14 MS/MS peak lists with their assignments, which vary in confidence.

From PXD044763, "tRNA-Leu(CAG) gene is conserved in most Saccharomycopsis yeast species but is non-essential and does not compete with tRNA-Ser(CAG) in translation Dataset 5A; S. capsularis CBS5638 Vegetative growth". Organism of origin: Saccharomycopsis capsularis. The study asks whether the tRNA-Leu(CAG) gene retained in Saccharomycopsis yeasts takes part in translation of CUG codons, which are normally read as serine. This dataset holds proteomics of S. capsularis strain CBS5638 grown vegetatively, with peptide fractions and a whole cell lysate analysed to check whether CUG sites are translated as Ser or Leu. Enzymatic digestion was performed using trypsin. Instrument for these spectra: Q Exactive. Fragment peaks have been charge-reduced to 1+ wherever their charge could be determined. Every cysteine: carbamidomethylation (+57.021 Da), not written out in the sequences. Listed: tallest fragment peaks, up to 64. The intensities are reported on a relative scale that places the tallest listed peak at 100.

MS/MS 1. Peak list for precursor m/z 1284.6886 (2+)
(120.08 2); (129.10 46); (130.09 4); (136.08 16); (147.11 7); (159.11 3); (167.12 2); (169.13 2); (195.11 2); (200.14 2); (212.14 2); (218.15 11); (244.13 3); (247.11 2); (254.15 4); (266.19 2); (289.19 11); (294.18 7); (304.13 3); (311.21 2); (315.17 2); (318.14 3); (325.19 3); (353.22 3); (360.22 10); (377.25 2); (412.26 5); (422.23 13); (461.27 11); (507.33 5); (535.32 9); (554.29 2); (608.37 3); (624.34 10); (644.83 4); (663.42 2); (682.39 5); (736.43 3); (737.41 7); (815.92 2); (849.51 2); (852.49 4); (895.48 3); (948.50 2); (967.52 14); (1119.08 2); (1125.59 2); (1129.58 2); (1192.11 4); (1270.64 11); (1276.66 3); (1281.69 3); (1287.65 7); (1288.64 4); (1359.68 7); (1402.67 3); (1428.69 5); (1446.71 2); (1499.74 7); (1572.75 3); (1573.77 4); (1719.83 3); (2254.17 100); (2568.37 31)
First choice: SVKPPVQLFGLEGTYASALYSAAAK
Posterior probability: 90%
Modifications: none
Calculated mass: 2567.3635 Da
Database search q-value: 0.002
Ion assignments:
ion	m/z
y1	147.11
y2	218.15
y3	289.19
y4	360.22
y14	1402.67
y17	1719.83
y22	2254.17
b4	412.26
b6	608.37
b7	736.43
b8	849.51
y1-H2O	129.10
y1-NH3	130.09
y2-H2O	200.14
y22-NH3^2	1119.08
a2	159.11
parent	2568.37
internal PPV	294.18
internal PVQ	325.19
internal PPVQL	535.32
internal PPVQLF	682.39
immonium F	120.08
immonium Y	136.08

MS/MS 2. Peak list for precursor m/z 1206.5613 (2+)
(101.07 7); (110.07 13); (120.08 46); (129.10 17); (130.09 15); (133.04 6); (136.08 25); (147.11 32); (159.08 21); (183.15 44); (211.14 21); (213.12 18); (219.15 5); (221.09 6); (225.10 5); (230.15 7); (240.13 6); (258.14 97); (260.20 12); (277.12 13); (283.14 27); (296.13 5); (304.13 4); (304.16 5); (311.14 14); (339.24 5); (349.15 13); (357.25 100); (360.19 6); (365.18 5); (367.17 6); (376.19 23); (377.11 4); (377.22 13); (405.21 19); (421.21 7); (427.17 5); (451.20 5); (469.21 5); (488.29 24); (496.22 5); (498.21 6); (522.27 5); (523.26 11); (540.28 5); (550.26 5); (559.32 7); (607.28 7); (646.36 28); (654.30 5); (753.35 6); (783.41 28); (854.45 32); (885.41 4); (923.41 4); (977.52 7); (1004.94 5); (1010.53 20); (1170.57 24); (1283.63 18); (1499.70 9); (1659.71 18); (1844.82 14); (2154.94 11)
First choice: TGVFYGQCSELCGVAHSAMPIK
Posterior probability: 99%
Modifications: only the fixed ones
Calculated mass: 2411.1072 Da
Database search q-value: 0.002
Ion assignments:
ion	m/z
y1	147.11
y2	260.20
y3	357.25
y4	488.29
y5	559.32
y6	646.36
y7	783.41
y8	854.45
y10	1010.53
y11	1170.57
y17	1844.82
y19	2154.94
b2	159.08
b3	258.14
b4	405.21
b7	753.35
y1-H2O	129.10
y1-NH3	130.09
y3-H2O	339.24
y16-H2O^2	885.41
b3-H2O	240.13
b5-H2O	550.26
b6-H2O	607.28
a3	230.15
a4	377.22
internal PI-CO	183.15
internal PI	211.14
internal YG	221.09
internal HS	225.10
internal FY-CO	283.14
internal AHS	296.13
internal GVF	304.16
internal FY	311.14
internal YGQ	349.15
internal AHSA	367.17
internal CSE	377.11
internal HSAM	427.17
internal FYGQ	496.22
immonium Q	101.07
immonium H	110.07
immonium F	120.08
immonium C(cam)	133.04
immonium Y	136.08

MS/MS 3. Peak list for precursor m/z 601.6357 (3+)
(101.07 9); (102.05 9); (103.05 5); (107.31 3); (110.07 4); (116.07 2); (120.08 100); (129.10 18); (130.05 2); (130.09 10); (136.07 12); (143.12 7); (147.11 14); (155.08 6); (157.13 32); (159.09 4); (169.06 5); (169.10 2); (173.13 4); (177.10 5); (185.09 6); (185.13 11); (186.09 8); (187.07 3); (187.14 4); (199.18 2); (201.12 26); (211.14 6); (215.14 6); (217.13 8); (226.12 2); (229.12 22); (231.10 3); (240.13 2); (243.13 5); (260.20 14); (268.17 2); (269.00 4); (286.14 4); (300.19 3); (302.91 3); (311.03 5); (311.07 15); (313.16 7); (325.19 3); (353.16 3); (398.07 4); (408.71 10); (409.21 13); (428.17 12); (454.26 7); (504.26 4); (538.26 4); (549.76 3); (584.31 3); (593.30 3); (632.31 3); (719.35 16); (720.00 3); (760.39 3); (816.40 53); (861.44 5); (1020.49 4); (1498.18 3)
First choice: AIANGQVEGFPSQDELK
Posterior probability: 90%
Modifications: none
Calculated mass: 1801.8846 Da
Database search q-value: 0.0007
Ion assignments:
ion	m/z
y1	147.11
y2	260.20
y4	504.26
y6	719.35
y7	816.40
y7^2	408.71
y9	1020.49
b2	185.13
y1-H2O	129.10
y1-NH3	130.09
b6-NH3	538.26
a2	157.13
internal EG-H2O	169.06
internal PS	185.09
internal AN	186.09
internal EG	187.07
internal VE-CO	201.12
internal EL-CO	215.14
internal VE	229.12
internal EL	243.13
internal VEG	286.14
internal PSQD	428.17
immonium Q	101.07
immonium E	102.05
immonium F	120.08

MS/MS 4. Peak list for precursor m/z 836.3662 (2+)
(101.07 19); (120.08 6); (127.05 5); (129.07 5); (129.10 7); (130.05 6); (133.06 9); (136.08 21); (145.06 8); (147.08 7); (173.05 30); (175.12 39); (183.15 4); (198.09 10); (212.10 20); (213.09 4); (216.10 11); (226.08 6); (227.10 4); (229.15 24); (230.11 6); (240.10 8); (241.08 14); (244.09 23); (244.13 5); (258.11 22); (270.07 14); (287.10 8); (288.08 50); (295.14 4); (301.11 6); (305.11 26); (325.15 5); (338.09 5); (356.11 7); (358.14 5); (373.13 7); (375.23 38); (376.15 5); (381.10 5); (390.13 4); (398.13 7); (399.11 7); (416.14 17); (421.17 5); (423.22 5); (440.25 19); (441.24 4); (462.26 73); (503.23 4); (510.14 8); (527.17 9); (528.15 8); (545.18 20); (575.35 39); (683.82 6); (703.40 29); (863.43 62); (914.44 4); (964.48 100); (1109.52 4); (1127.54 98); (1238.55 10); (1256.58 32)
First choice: DGDQEYTCQLSSLR
Posterior probability: 99%
Modifications: only the fixed ones
Calculated mass: 1670.7206 Da
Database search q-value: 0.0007
Ion assignments:
ion	m/z
y1	175.12
y3	375.23
y4	462.26
y5	575.35
y6	703.40
y7	863.43
y8	964.48
y9	1127.54
y10	1256.58
b2	173.05
b3	288.08
b4	416.14
b5	545.18
y7-H2O^2	423.22
y11-H2O^2	683.82
b3-H2O	270.07
b4-H2O	398.13
b4-NH3	399.11
b5-H2O	527.17
b5-NH3	528.15
a2	145.06
internal DQ-CO	216.10
internal QE-CO	230.11
internal QE-H2O	240.10
internal DQ	244.09
internal QE	258.11
internal GDQ	301.11
internal DQE	373.13
internal QEY	421.17
internal TCQL	503.23
immonium Q	101.07
immonium Y	136.08

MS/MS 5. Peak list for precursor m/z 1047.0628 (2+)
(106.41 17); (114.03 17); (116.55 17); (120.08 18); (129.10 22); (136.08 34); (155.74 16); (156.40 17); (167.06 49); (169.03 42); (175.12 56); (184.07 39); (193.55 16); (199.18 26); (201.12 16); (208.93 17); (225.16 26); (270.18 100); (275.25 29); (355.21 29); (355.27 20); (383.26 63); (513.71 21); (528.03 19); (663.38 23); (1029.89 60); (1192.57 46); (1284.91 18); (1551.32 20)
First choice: LGVLIYELGELDDLFIDR
Posterior probability: 90%
Modifications: none
Calculated mass: 2092.1092 Da
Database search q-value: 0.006
Ion assignments:
ion	m/z
y1	175.12
y5	663.38
y10	1192.57
b3	270.18
b4	383.26
a4	355.27
immonium F	120.08
immonium Y	136.08

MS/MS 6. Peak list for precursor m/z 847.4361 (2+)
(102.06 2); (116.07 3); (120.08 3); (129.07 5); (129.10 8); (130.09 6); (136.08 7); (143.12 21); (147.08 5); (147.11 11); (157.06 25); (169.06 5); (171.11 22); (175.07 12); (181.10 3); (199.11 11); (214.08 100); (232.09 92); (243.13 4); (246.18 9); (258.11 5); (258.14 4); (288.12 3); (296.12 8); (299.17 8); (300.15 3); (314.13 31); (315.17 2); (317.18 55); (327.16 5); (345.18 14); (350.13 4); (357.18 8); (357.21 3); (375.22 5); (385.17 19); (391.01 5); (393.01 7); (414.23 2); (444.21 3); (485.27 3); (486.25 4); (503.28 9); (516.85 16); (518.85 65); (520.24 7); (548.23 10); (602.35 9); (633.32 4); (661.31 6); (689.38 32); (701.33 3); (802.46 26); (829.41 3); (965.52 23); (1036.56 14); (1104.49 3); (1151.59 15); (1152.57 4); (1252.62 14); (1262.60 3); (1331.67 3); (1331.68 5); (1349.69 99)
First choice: SSGLPTDAYLSVQEVK
Posterior probability: 99%
Modifications: none
Calculated mass: 1692.8570 Da
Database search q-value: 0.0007
Ion assignments:
ion	m/z
y1	147.11
y2	246.18
y3	375.22
y4	503.28
y5	602.35
y6	689.38
y7	802.46
y8	965.52
y9	1036.56
y10	1151.59
y12	1349.69
b2	175.07
b3	232.09
b4	345.18
y1-H2O	129.10
y1-NH3	130.09
y3-H2O	357.21
y4-H2O	485.27
y4-NH3	486.25
y12-H2O	1331.68
b2-H2O	157.06
b3-H2O	214.08
b4-H2O	327.16
a2	147.08
a4	317.18
internal GL-CO	143.12
internal GL	171.11
internal PT-H2O	181.10
internal PT	199.11
internal QE	258.11
internal SGL	258.14
internal TDA	288.12
internal PTD-H2O	296.12
internal PTD	314.13
internal SVQ	315.17
internal DAY	350.13
internal VQE	357.18
internal PTDA	385.17
internal SVQE	444.21
internal PTDAY	548.23
immonium E	102.06
immonium Y	136.08

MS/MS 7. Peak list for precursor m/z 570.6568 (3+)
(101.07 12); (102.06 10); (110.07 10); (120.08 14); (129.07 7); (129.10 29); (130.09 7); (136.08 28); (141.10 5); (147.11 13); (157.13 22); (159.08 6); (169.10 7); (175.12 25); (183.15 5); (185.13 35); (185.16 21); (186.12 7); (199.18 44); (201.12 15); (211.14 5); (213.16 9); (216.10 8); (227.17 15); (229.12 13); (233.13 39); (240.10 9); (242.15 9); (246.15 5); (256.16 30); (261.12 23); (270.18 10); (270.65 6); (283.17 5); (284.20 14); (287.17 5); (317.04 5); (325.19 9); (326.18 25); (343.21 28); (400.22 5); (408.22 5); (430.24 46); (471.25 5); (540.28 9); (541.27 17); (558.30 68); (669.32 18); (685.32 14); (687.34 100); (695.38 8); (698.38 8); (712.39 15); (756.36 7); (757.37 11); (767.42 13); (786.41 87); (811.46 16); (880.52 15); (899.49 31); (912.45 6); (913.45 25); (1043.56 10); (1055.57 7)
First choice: IAALQSAGVIVEQSPAR
Posterior probability: 99%
Modifications: none
Calculated mass: 1708.9472 Da
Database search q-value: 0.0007
Ion assignments:
ion	m/z
y1	175.12
y2	246.15
y3	343.21
y4	430.24
y5	558.30
y6	687.34
y7	786.41
y8	899.49
y10	1055.57
b2	185.13
b3	256.16
b8	712.39
b9	811.46
y3-NH3	326.18
y5-H2O	540.28
y5-NH3	541.27
y5-H2O^2	270.65
a2	157.13
internal AG	129.07
internal PA-CO	141.10
internal SA	159.08
internal PA	169.10
internal VI-CO	185.16
internal VE-CO	201.12
internal VI	213.16
internal QS	216.10
internal VE	229.12
internal LQ	242.15
internal GVI	270.18
internal ALQS	400.22
immonium Q	101.07
immonium E	102.06

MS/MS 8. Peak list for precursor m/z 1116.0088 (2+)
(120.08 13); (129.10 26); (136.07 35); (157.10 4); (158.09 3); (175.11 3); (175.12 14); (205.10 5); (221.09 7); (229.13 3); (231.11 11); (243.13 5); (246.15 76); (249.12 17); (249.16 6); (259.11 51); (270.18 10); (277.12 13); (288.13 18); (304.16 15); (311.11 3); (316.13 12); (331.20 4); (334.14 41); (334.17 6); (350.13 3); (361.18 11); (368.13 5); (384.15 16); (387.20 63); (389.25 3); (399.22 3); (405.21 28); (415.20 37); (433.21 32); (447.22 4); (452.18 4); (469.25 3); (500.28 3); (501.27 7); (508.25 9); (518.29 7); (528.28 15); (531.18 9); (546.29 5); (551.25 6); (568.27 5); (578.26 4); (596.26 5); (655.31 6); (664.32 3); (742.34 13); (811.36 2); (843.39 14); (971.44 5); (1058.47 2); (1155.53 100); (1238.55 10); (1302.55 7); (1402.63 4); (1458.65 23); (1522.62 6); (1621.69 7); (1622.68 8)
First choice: EFGVIYGYM[Oxidation]PSQTSFFDAR
Posterior probability: 99%
Modifications: oxidation on M9
Calculated mass: 2230.0041 Da
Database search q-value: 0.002
Ion assignments:
ion	m/z
y1	175.12
y2	246.15
y3	361.18
y4	508.25
y5	655.31
y6	742.34
y7	843.39
y8	971.44
y9	1058.47
y10	1155.53
y11	1302.55
b2	277.12
b3	334.14
b4	433.21
b5	546.29
y1-NH3	158.09
y2-NH3	229.13
y13-CH4SO	1458.65
b2-H2O	259.11
b3-H2O	316.13
b4-H2O	415.20
b5-H2O	528.28
a2	249.12
a4	405.21
a5	518.29
internal GV-CO	129.10
internal GV	157.10
internal FG	205.10
internal YG	221.09
internal GVI	270.18
internal FGV	304.16
internal YM[Oxidation]	311.11
internal IYG	334.17
internal GYM[Oxidation]	368.13
internal YGY	384.15
internal YGYM[Oxidation]	531.18
immonium F	120.08
immonium Y	136.07

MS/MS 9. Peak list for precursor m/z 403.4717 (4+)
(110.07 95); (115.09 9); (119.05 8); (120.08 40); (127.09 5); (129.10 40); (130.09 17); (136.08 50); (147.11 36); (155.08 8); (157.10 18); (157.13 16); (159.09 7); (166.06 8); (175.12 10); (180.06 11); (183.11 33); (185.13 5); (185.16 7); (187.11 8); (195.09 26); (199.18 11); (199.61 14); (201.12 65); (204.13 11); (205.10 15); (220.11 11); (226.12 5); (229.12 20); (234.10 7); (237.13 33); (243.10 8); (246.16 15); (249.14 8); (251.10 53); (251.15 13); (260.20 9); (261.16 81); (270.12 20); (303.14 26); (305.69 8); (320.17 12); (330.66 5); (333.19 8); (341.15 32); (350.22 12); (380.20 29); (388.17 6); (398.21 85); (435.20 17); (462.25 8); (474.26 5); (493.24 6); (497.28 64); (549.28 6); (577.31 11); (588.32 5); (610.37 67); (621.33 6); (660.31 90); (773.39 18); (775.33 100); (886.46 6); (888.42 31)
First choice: AVNGVFDQGLVNLHK
Posterior probability: 85%
Could also be: AVNGVFDQGLVLNHK - 5%
The peaks leave doubt about the order of one residue pair.
Modifications: none
Calculated mass: 1609.8576 Da
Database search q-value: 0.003
Ion assignments, assuming the first:
ion	m/z
y1	147.11
y5	610.37
y5^2	305.69
b6	588.32
b9	888.42
y1-H2O	129.10
y1-NH3	130.09
immonium H	110.07
immonium F	120.08

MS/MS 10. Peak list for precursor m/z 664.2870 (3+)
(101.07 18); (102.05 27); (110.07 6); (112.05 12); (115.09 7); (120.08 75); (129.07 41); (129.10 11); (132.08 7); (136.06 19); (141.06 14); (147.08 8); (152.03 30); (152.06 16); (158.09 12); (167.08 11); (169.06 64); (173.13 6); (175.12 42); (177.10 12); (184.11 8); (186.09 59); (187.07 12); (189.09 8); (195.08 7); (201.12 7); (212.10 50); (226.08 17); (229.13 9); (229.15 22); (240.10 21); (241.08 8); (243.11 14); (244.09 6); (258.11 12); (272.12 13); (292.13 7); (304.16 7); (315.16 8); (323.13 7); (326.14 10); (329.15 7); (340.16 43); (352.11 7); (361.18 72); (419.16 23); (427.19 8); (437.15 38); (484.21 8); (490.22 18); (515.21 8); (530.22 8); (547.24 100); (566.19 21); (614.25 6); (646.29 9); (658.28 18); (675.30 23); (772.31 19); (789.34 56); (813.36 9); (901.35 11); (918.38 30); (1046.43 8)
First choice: TTTNNNNSYM[Oxidation]TGDLESGR
Posterior probability: 60%
Ion assignments:
ion	m/z
y1	175.12
b6	646.29
y1-NH3	158.09
b5-NH3	515.21
parent-H2O^3	658.28
immonium E	102.05

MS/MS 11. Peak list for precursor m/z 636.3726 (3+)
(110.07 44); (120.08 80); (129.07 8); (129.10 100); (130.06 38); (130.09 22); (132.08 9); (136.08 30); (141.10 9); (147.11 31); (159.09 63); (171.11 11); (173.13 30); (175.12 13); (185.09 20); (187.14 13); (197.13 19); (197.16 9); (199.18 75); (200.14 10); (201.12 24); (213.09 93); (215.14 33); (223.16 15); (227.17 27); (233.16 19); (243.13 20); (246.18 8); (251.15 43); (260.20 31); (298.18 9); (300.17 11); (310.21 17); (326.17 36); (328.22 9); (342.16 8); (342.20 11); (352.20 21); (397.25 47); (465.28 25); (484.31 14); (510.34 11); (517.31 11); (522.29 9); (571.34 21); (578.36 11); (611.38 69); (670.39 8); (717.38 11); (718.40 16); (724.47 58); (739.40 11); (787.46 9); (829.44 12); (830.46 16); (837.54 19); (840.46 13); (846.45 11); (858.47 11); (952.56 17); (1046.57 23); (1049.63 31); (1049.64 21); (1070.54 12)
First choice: KIELWSTPDILTIHLK
Posterior probability: 99%
Modifications: none
Calculated mass: 1906.0928 Da
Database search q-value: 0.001
Ion assignments:
ion	m/z
y1	147.11
y2	260.20
y3	397.25
y4	510.34
y5	611.38
y6	724.47
y7	837.54
y8	952.56
y9	1049.64
b4	484.31
b5	670.39
b7	858.47
b9	1070.54
y1-H2O	129.10
y1-NH3	130.09
b6-H2O	739.40
b7-H2O	840.46
internal ILT-H2O	310.21
internal PDI	326.17
internal ILT	328.22
internal DIL	342.20
internal TIH	352.20
internal LTIH	465.28
immonium H	110.07
immonium W	159.09

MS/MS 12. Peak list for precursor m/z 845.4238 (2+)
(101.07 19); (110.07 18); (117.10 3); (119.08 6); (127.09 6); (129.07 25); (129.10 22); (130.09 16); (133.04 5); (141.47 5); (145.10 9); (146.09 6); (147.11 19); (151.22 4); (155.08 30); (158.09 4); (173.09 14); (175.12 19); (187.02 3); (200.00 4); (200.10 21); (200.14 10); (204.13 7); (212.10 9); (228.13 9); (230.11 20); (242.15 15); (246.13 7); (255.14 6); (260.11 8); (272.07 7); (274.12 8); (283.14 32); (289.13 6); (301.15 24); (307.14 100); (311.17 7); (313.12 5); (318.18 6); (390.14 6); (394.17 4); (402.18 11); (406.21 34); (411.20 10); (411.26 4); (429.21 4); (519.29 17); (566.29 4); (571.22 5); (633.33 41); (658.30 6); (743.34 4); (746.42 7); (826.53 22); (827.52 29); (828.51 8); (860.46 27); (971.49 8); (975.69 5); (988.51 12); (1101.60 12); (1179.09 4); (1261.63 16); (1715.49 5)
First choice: GAATQCLQNINLVCK
Posterior probability: 99%
Modifications: only the fixed ones
Calculated mass: 1688.8338 Da
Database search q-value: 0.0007
Ion assignments:
ion	m/z
y1	147.11
y2	307.14
y3	406.21
y4	519.29
y5	633.33
y6	746.42
y7	860.46
y8	988.51
y9	1101.60
y10	1261.63
b2	129.07
b3	200.10
b4	301.15
b5	429.21
y1-H2O	129.10
y1-NH3	130.09
y2-H2O	289.13
y8-NH3	971.49
b4-H2O	283.14
b5-H2O	411.20
b6-H2O	571.22
a2	101.07
internal AT-CO	145.10
internal AT-H2O	155.08
internal AT	173.09
internal NI-CO	200.14
internal TQ-H2O	212.10
internal NI	228.13
internal TQ	230.11
internal LQ	242.15
internal CL-CO	246.13
internal VC	260.11
internal CL	274.12
internal TQC	390.14
internal QCL	402.18
immonium C(cam)	133.04

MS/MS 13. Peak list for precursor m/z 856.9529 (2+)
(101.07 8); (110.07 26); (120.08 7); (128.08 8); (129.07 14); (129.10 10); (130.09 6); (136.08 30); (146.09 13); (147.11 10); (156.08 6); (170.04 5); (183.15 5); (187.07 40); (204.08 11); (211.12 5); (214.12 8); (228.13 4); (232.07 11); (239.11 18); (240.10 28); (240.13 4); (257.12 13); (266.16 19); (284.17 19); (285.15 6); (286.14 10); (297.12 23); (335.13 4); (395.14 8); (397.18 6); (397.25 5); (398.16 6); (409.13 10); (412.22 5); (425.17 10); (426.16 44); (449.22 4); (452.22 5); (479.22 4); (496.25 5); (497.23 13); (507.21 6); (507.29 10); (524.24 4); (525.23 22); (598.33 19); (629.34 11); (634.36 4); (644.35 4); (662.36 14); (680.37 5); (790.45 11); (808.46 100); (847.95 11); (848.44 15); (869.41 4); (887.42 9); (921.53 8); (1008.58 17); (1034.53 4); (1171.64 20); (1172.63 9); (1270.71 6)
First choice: QQGEVYSIPIGGSIHK
Posterior probability: 99%
Modifications: none
Calculated mass: 1711.8893 Da
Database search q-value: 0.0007
Ion assignments:
ion	m/z
y1	147.11
y2	284.17
y3	397.25
y6	598.33
y8	808.46
y10	1008.58
y11	1171.64
y12	1270.71
b2	257.12
y1-H2O	129.10
y1-NH3	130.09
y2-H2O	266.16
y8-H2O	790.45
b2-H2O	239.11
b2-NH3	240.10
b3-NH3	297.12
b4-H2O	425.17
b4-NH3	426.16
b5-H2O	524.24
b5-NH3	525.23
b8-H2O	887.42
a1	101.07
parent-H2O^2	847.95
parent-NH3^2	848.44
internal GE	187.07
internal IGG	228.13
internal GEV	286.14
internal PIGGS	412.22
immonium H	110.07
immonium Y	136.08

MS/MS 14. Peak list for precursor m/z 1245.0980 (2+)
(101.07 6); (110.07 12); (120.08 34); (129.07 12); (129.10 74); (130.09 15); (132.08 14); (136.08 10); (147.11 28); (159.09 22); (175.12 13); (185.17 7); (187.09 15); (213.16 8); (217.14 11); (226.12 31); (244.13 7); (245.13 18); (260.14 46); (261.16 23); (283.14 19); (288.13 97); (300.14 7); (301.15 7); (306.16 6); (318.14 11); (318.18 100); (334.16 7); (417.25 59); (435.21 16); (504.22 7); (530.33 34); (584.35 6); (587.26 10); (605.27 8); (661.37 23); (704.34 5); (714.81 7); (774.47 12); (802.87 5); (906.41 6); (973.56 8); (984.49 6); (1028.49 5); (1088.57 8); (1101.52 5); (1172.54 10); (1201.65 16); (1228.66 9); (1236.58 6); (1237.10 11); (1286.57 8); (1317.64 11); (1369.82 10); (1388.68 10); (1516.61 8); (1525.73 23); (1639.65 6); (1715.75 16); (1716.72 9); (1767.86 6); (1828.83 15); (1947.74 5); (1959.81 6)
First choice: TWFSTVNQHANDDAQLMLVGNK
Posterior probability: 99%
Modifications: none
Calculated mass: 2488.1805 Da
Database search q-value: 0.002
Ion assignments:
ion	m/z
y1	147.11
y2	261.16
y3	318.18
y4	417.25
y5	530.33
y6	661.37
y7	774.47
y9	973.56
y10	1088.57
y12	1317.64
y13	1388.68
y14	1525.73
y16	1767.86
y18^2	984.49
b2	288.13
b3	435.21
b9	1101.52
b10	1172.54
b11	1286.57
b15	1715.75
b16	1828.83
y1-H2O	129.10
y1-NH3	130.09
y2-NH3	244.13
y3-NH3	301.15
b4-H2O	504.22
b5-H2O	605.27
b6-H2O	704.34
b16-NH3^2	906.41
a2	260.14
parent-NH3^2	1236.58
internal LV-CO	185.17
internal LV	213.16
internal LM-CO	217.14
internal LM	245.13
internal WF-CO	306.16
internal WF	334.16
immonium Q	101.07
immonium H	110.07
immonium F	120.08
immonium W	159.09